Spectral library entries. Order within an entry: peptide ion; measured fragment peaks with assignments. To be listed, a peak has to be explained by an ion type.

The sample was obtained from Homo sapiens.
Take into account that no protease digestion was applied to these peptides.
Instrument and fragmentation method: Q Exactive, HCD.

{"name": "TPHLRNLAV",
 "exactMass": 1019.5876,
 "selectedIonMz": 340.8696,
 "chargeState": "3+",
 "masses": [110.071, 118.086, 171.113, 189.123, 199.108, 303.179, 318.154, 351.199, 360.201, 407.737, 416.251, 416.743, 443.256, 452.262, 521.294, 719.394],
 "heights": [19.2, 100.0, 12.3, 8.5, 14.3, 7.3, 5.1, 25.4, 64.3, 13.7, 13.2, 52.8, 7.0, 11.4, 8.9, 20.9],
 "assignment": ["immonium H", "y1", "a2", "y2", "b2", "b5 2+", "b3-H2O", "b6-H2O 2+", "b6 2+", "b7-H2O 2+", "y4", "b7 2+", "b8-H2O 2+", "b8 2+", "internal-HLRN", "b6"]}
Probability correct: 0.99

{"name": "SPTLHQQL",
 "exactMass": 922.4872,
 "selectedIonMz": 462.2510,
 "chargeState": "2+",
 "masses": [101.071, 110.071, 132.102, 157.097, 171.113, 185.092, 197.128, 199.108, 215.139, 242.150, 243.134, 251.151, 266.125, 268.130, 332.675, 334.187, 352.197, 370.208, 371.191, 379.209, 396.703, 410.222, 418.734, 449.250, 453.245, 480.255, 507.270, 508.251, 525.278, 536.284, 638.362, 664.338, 705.367, 722.383, 739.408, 792.397, 836.463],
 "heights": [33.1, 46.5, 33.9, 100.0, 9.0, 59.9, 9.5, 9.5, 8.3, 18.4, 16.8, 9.1, 16.0, 8.6, 8.4, 8.4, 18.2, 15.5, 16.4, 8.0, 7.8, 35.0, 46.4, 7.9, 9.1, 17.7, 8.9, 9.3, 21.9, 8.2, 11.9, 16.2, 10.5, 23.0, 39.8, 8.3, 8.7],
 "assignment": ["immonium Q", "immonium H", "y1", "a2", "internal-PT-CO", "b2", "internal-TL-H2O", "internal-PT", "internal-TL", "y2-H2O", "y2-NH3", "internal-LH", "internal-HQ", "b3-H2O", "b6 2+", "internal-TLH-H2O", "internal-TLH", "y6 2+", "y3-NH3", "internal-LHQ", "b7 2+", "y7-NH3 2+", "y7 2+", "internal-PTLH", "precursor-H2O 2+", "internal-TLHQ", "y4-H2O", "y4-NH3", "y4", "b5", "y5", "b6", "internal-PTLHQQ", "y6-NH3", "y6", "b7", "y7"]}
Probability correct: 0.99

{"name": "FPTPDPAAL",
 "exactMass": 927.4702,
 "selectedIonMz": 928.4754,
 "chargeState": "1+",
 "masses": [120.080, 141.102, 169.097, 171.113, 199.107, 203.139, 213.087, 217.133, 240.134, 245.128, 284.123, 296.124, 310.139, 314.134, 346.176, 355.161, 371.229, 381.176, 411.187, 452.213, 486.255, 540.244, 558.255, 565.296, 579.276, 583.308, 666.346, 684.356, 698.348, 708.334, 726.345, 763.396, 769.385, 779.370, 781.408, 797.383, 910.467],
 "heights": [4.1, 3.2, 15.8, 3.3, 10.4, 3.6, 8.5, 12.7, 18.6, 16.8, 4.4, 10.8, 4.3, 7.8, 28.1, 4.2, 88.2, 21.6, 17.1, 34.3, 4.8, 7.9, 100.0, 4.9, 3.0, 95.0, 7.7, 15.2, 5.8, 3.6, 19.5, 3.5, 7.6, 4.8, 15.1, 30.0, 11.2],
 "assignment": ["immonium F", "internal-PA-CO", "internal-PA", "internal-PT-CO", "internal-PT", "y2", "internal-PD", "a2", "internal-PAA", "b2", "internal-DPA", "internal-TPD-H2O", "internal-PDP", "internal-TPD", "b3", "internal-DPAA", "y4", "internal-PDPA", "internal-PTPD", "internal-PDPAA", "y5", "b5-H2O", "b5", "y6-H2O", "internal-PTPDPA", "y6", "y7-H2O", "y7", "a7", "b7-H2O", "b7", "y8-H2O", "a8", "b8-H2O", "y8", "b8", "precursor-H2O"]}
Probability correct: 0.99